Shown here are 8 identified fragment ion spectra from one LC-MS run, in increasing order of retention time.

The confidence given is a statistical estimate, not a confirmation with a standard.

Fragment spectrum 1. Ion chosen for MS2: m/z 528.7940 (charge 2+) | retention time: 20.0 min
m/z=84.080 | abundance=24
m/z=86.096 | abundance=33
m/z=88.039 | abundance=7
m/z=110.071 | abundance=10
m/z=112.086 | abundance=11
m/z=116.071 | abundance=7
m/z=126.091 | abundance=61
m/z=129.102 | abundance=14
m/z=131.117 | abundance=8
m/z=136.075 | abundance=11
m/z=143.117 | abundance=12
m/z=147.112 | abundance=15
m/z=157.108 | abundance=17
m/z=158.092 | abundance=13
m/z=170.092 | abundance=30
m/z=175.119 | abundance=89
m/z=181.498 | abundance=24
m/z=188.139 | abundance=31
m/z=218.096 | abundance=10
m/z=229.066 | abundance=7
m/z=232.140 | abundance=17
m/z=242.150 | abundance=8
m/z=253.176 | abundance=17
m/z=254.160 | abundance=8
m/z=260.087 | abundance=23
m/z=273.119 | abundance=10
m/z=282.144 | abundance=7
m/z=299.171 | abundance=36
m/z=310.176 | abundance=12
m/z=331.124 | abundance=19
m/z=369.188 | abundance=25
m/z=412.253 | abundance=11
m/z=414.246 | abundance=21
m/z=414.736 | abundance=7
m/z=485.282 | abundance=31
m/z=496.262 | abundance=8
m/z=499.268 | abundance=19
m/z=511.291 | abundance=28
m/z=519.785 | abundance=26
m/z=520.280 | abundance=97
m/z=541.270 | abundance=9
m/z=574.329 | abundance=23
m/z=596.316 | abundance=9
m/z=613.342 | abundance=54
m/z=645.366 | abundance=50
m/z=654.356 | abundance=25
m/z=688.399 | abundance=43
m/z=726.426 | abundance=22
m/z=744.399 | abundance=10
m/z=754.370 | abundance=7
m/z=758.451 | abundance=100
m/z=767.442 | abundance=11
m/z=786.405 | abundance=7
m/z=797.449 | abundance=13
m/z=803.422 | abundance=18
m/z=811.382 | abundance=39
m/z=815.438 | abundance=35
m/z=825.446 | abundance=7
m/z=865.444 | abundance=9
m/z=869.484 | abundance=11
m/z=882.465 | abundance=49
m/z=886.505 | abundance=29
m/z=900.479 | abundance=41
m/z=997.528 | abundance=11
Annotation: y1 175.119, y6 688.399, y7 803.422, y8 900.479, b2 254.160, b3 369.188, b5 541.270, b6 654.356, b7 767.442, b8 882.465, y1-H2O 157.108, y1-NH3 158.092, y2-NH3 273.119, y7-NH3 786.405, b8-NH3 865.444, parent-H2O^2 519.785, parent-NH3^2 520.280, imm L/I 86.096, imm D 88.039, imm R-NH3 112.086
Ranked matches: {"RPDTALIDR": "99%"}
PTMs: none
Molecular formula: C44H77N15O15
Theoretical neutral mass: 1055.5724 Da
Precursor mass error: +1.0 ppm
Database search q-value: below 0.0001

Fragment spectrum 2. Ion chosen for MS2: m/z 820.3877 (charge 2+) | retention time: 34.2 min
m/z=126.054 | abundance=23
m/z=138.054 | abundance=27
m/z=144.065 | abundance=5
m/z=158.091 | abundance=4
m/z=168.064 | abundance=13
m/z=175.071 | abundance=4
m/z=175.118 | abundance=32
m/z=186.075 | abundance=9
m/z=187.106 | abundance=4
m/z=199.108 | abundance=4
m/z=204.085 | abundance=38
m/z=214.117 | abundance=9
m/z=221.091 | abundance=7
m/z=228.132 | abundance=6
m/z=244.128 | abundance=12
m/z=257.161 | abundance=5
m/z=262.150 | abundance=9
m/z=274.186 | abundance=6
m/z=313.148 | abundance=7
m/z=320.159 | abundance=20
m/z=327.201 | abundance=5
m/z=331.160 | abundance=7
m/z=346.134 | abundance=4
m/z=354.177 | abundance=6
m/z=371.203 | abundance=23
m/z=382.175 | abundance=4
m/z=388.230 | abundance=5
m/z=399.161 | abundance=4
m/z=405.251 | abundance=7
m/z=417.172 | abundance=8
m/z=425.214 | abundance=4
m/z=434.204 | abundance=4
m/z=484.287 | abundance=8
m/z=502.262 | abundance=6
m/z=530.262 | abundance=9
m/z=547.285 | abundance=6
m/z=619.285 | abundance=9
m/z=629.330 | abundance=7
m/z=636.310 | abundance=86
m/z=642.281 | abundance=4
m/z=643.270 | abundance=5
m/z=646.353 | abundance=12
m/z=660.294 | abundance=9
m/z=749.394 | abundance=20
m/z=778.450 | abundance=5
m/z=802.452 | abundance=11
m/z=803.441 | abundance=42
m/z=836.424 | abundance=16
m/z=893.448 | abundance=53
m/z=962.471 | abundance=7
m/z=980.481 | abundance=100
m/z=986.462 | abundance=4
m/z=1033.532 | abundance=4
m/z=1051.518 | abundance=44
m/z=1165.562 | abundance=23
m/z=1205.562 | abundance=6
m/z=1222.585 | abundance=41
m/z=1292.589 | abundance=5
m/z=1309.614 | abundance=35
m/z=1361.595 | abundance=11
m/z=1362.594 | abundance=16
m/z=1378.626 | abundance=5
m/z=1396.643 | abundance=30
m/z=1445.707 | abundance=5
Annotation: y1 175.118, y2 262.150, y3 425.214, y5 636.310, y6 749.394, y7 836.424, y8 893.448, y9 980.481, y10 1051.518, y11 1165.562, y12 1222.585, y13 1309.614, y14 1396.643, b3 244.128, b4 331.160, b8 660.294, b15 1378.626, y1-NH3 158.091, y5-NH3 619.285, y9-H2O 962.471, y12-NH3 1205.562, y13-NH3 1292.589, b4-H2O 313.148, b8-H2O 642.281, b8-NH3 643.270, b12-H2O 986.462, b15-NH3 1361.595, internal SS 175.071, internal VS 187.106, internal SSGN 346.134, b15-NH3 M+1 1362.594
Ranked matches: {"SGVSSGNASGSLPNYSR": "99%"}
PTMs: none
Molecular formula: C66H106N22O27
Theoretical neutral mass: 1638.7598 Da
Precursor mass error: +0.7 ppm
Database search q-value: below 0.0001

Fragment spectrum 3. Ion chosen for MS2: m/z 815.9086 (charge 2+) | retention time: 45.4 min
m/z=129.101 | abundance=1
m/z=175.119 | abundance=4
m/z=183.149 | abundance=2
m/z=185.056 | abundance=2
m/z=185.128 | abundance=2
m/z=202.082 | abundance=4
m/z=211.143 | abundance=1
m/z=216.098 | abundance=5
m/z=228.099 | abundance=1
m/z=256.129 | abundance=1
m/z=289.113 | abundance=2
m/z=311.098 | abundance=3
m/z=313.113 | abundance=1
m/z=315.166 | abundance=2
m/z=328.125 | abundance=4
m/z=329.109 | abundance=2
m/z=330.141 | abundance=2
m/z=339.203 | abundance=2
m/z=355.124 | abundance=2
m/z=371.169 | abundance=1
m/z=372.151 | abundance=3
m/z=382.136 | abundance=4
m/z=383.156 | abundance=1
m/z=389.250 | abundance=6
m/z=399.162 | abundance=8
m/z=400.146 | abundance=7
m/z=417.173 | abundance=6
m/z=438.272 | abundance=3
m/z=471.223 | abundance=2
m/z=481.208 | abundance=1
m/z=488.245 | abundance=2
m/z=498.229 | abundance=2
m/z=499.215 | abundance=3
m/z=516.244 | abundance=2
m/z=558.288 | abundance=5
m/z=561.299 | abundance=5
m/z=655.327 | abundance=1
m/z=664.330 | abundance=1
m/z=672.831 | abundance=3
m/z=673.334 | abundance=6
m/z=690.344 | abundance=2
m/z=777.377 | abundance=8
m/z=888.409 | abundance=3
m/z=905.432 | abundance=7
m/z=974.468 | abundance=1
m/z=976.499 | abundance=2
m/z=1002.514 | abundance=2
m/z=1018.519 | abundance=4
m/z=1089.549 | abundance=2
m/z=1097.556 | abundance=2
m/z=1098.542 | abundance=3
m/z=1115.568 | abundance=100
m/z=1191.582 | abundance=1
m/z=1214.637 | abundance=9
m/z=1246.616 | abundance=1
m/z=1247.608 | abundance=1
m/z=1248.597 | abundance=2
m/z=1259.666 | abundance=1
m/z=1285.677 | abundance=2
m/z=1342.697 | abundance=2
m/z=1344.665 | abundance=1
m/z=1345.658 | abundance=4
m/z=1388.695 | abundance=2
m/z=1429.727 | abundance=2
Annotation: y1 175.119, y3 389.250, y5 561.299, y6 690.344, y7 777.377, y8 905.432, y9 1018.519, y10 1115.568, y10^2 558.288, y11 1214.637, y12 1285.677, y13 1342.697, y14 1429.727, b2 202.082, b3 289.113, b5 417.173, b6 516.244, y8-NH3 888.409, y10-H2O 1097.556, y10-NH3 1098.542, b2-NH3 185.056, b4-H2O 328.125, b4-NH3 329.109, b5-H2O 399.162, b5-NH3 400.146, b6-H2O 498.229, b6-NH3 499.215, a6 488.245, internal PL-CO 183.149, internal PL 211.143, internal QS 216.098, internal SGAV 315.166, internal NSGA 330.141, internal PLQ 339.203, internal VPLQ 438.272
Ranked matches: {"SNSGAVPLQSEGDTLR": "99%"}
PTMs: none
Molecular formula: C66H111N21O27
Theoretical neutral mass: 1629.7958 Da
Precursor mass error: +4.2 ppm
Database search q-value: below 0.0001

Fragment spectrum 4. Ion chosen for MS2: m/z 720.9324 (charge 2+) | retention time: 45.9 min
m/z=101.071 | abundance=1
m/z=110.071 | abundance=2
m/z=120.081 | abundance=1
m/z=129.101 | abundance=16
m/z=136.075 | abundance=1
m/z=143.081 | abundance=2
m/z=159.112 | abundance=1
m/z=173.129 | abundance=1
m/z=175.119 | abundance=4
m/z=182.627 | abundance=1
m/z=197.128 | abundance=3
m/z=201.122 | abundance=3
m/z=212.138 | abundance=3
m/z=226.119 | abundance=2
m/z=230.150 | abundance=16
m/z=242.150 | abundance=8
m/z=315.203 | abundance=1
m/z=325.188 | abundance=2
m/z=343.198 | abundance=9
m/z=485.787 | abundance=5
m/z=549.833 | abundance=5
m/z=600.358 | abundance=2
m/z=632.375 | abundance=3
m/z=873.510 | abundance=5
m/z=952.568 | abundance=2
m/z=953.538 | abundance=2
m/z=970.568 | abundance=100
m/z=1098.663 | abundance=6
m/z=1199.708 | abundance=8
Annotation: y1 175.119, y6 632.375, y9 873.510, y10 970.568, y10^2 485.787, y11 1098.663, y11^2 549.833, y12 1199.708, y12^2 600.358, b2 143.081, b3 242.150, b4 343.198, y10-NH3 953.538, b4-H2O 325.188, a4 315.203, internal VT-CO 173.129, internal VT 201.122, internal TK-H2O 212.138, internal PGA 226.119, internal TK 230.150
Ranked matches: {"AAVTKPGALSVSALR": "99%"}
PTMs: none
Molecular formula: C63H113N19O19
Theoretical neutral mass: 1439.8460 Da
Precursor mass error: +2.9 ppm
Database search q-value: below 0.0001

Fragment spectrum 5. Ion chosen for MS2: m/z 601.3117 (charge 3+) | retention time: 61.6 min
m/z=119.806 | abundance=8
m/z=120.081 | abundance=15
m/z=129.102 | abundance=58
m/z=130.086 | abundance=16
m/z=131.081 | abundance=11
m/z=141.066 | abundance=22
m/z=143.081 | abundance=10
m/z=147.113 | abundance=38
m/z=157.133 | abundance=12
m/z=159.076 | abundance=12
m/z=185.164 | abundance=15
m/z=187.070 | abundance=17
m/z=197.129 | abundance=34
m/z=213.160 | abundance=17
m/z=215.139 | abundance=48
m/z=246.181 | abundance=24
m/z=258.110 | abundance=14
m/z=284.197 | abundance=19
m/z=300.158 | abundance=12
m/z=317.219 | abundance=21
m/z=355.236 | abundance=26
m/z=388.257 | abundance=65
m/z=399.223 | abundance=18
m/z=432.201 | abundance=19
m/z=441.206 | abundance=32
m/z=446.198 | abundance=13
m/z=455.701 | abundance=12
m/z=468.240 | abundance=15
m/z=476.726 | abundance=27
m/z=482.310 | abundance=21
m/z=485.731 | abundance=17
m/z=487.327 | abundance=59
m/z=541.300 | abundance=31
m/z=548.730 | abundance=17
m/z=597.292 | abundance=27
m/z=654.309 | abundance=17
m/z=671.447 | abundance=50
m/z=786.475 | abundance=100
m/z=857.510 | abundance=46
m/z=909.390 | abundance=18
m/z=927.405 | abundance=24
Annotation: y1 147.113, y2 246.181, y3 317.219, y4 388.257, y5 487.327, y7 671.447, y8 786.475, y9 857.510, y1-H2O 129.102, y1-NH3 130.086, b5-H2O 597.292, b6-H2O 654.309, b9-H2O 927.405, a2 215.139, internal GT-CO 131.081, internal GT-H2O 141.066, internal AA 143.081, internal GT 159.076, internal LV-CO 185.164, internal EG 187.070, internal LV 213.160, internal ADA 258.110, internal ALV 284.197, internal DAL 300.158, internal ALVA 355.236, internal DALV 399.223
Ranked matches: {"EIKDEGDGTADALVAAVK": "90%"}
PTMs: none
Molecular formula: C76H128N20O30
Theoretical neutral mass: 1800.9105 Da
Precursor mass error: +1.5 ppm
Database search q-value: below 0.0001

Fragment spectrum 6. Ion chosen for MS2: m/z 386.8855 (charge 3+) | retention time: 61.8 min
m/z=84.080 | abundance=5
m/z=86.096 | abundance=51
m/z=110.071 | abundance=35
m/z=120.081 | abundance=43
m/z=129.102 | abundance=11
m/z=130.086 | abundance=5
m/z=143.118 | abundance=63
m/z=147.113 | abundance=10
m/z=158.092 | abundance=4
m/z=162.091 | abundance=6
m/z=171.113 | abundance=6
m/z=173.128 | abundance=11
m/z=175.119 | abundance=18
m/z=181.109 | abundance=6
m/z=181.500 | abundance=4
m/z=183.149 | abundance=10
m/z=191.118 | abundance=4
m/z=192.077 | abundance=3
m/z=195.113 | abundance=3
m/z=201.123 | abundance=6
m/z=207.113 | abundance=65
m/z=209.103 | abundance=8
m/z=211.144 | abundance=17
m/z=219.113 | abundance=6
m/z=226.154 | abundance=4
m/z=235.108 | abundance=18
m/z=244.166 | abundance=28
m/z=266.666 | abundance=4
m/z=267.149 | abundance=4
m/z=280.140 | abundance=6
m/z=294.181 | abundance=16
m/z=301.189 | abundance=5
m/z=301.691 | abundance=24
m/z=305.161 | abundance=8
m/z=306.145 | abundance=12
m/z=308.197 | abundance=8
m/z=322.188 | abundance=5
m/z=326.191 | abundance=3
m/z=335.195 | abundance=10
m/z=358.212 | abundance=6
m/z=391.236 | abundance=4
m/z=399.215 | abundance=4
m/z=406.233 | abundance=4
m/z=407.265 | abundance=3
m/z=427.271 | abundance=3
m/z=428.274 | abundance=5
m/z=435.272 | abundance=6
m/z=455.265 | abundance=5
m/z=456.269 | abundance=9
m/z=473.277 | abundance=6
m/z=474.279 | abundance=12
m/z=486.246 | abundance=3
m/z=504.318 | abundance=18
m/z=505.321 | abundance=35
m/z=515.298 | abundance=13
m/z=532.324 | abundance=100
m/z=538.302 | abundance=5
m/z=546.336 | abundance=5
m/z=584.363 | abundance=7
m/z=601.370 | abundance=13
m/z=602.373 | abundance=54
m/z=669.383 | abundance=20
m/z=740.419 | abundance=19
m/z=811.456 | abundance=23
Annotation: y1 175.119, y2 322.188, y3 435.272, y4 532.324, y4^2 266.666, y5 669.383, y5^2 335.195, y6 740.419, y7 811.456, y7^2 406.233, b2 201.123, y1-NH3 158.092, y2-NH3 305.161, y4-NH3 515.298, a2 173.128, internal AH-CO 181.109, internal PL-CO 183.149, internal FA-CO 191.118, internal SF-CO 207.113, internal AH 209.103, internal PL 211.144, internal FA 219.113, internal SF 235.108, internal AAH 280.140, internal SFA 306.145, internal PLF 358.212, imm L/I 86.096, imm H 110.071, imm F 120.081
Ranked matches: {"LSFAAHPLFR": "99%"}
PTMs: none
Molecular formula: C56H83N15O12
Theoretical neutral mass: 1157.6346 Da
Precursor mass error: +0.1 ppm
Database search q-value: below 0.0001

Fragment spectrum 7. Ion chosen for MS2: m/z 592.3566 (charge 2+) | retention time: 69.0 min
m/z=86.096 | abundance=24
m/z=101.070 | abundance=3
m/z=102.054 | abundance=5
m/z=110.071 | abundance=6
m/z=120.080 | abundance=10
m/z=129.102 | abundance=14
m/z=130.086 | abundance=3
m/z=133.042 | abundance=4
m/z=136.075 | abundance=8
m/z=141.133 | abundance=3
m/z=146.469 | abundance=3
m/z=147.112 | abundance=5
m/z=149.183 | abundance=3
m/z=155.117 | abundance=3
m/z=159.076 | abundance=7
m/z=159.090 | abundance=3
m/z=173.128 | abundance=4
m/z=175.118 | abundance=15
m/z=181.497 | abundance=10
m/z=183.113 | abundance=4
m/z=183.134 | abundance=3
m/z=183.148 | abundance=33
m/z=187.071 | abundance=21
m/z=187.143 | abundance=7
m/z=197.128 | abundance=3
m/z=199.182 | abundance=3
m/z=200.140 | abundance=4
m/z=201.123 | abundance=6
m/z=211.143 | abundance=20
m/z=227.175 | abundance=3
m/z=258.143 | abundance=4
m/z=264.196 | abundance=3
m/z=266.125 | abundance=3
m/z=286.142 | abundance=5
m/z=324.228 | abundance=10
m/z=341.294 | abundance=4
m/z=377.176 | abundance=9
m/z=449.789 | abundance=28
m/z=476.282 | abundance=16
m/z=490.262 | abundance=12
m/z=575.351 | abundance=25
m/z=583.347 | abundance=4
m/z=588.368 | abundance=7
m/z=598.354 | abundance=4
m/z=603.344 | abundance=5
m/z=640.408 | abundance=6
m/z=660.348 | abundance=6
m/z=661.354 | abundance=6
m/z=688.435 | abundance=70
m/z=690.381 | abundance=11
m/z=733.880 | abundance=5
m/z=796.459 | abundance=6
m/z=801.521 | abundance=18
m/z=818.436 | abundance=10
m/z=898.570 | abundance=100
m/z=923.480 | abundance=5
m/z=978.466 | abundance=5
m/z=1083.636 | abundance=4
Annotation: y1 175.118, y4 476.282, y5 575.351, y6 688.435, y7 801.521, y8 898.570, y8^2 449.789, b2 187.071, b3 286.142, a2 159.076, a3 258.143, parent-H2O^2 583.347, internal VT-CO 173.128, internal VT-H2O 183.113, internal PI-CO 183.148, internal VP 197.128, internal IL-CO 199.182, internal VT 201.123, internal PI 211.143, internal IL 227.175, internal PIL 324.228, imm L/I 86.096, imm E 102.054
Ranked matches: {"GEVPILVTTVR": "99%"}
PTMs: none
Molecular formula: C53H94N14O16
Theoretical neutral mass: 1182.6972 Da
Precursor mass error: +1.2 ppm
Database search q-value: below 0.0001

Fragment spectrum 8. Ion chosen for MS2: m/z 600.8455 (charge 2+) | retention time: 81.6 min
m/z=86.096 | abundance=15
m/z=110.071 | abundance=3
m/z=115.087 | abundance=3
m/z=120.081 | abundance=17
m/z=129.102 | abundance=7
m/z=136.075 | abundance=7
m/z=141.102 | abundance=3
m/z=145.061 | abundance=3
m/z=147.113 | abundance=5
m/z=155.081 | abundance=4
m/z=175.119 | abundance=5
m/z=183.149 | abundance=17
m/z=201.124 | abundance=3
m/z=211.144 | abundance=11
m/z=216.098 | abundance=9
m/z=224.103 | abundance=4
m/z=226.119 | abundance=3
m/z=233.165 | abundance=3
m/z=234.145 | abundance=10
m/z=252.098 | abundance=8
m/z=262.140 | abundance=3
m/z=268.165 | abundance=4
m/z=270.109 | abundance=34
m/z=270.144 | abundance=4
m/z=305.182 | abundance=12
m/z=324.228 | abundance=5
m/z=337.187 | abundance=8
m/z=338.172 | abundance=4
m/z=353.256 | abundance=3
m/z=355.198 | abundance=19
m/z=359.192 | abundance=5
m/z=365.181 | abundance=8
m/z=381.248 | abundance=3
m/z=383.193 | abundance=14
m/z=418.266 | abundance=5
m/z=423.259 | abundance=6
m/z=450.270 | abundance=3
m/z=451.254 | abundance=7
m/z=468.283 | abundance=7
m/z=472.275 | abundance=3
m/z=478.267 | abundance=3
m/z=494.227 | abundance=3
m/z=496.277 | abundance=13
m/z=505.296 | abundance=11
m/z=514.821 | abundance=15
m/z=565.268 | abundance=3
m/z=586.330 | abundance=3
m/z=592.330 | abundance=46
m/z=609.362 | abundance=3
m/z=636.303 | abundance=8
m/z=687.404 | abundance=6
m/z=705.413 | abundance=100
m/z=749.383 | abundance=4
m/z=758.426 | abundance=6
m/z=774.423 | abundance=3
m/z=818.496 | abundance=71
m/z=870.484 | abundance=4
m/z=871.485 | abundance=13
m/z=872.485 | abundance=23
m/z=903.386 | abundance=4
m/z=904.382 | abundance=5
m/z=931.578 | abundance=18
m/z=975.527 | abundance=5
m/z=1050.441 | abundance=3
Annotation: y1 147.113, y2 234.145, y3 305.182, y4 418.266, y5 505.296, y6 592.330, y7 705.413, y8 818.496, y9 931.578, y10^2 514.821, b3 270.109, b4 383.193, b5 496.277, b6 609.362, y1-H2O 129.102, y7-H2O 687.404, b3-H2O 252.098, b4-H2O 365.181, b5-H2O 478.267, a2 145.061, a4 355.198, a5 468.283, internal GP 155.081, internal PL-CO 183.149, internal LS 201.124, internal PL 211.144, internal GPL 268.165, internal PLL 324.228, internal SSLA 359.192, internal GPLL 381.248, imm L/I 86.096
Ranked matches: {"DGPLLLSSLASK": "99%"}
PTMs: none
Molecular formula: C53H93N13O18
Theoretical neutral mass: 1199.6762 Da
Precursor mass error: +0.2 ppm
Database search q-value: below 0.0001

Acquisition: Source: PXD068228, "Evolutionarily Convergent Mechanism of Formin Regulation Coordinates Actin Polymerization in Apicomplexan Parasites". Species sampled: Toxoplasma gondii ME49. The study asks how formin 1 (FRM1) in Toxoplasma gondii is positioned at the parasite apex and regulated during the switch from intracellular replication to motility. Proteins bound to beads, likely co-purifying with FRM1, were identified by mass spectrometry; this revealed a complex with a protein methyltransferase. Sample details: strain: ME49; extract: in-gel tryptic digest. Proteolytic enzyme: trypsin. Spectrometer: Orbitrap Eclipse.